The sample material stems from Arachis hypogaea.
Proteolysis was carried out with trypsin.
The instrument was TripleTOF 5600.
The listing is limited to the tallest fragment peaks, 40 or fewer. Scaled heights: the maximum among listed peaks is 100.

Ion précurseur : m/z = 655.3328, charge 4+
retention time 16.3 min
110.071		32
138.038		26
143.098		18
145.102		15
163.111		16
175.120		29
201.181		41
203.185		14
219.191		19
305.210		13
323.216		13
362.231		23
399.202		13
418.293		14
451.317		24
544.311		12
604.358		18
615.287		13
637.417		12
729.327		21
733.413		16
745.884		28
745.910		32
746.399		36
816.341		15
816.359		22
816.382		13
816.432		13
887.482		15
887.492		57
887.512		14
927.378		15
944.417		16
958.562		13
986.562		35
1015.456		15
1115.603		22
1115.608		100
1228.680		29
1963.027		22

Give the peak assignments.
175.120  y_1
615.287  y_5
729.327  y_6
816.359  y_7
944.417  y_8
1015.456  y_9
887.492  b_5
986.562  b_6
1115.608  b_7
1228.680  b_8
745.910  b_10^2
927.378  y_8-17
110.071  H immonium

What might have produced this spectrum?
[iTRAQ8plex]-RNPTNVELFDIAQSNSEHSR (prob. 99%)

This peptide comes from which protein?
phosphoribosylformylglycinamidine synthase (Ahy_A08g040231, A0A445BYL8), residues 338 to 357 (not unique: other genes encoding it, 1).